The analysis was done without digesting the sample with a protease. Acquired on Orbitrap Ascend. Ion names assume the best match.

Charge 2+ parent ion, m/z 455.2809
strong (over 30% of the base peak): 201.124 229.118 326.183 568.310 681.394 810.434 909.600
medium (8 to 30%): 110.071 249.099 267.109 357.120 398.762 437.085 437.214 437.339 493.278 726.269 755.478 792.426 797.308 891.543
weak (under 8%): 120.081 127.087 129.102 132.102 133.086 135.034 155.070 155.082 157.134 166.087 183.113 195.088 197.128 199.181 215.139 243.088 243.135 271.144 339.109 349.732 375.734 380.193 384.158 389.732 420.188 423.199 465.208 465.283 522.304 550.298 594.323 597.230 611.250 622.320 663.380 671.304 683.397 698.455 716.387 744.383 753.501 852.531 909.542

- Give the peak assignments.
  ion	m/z
y1	132.102
y6	698.455
y6^2	349.732
y7	755.478
y8	852.531
b2	155.082
b8^2	389.732
a2	127.087

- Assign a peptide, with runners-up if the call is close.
  1. GPGLSRLPL | 95%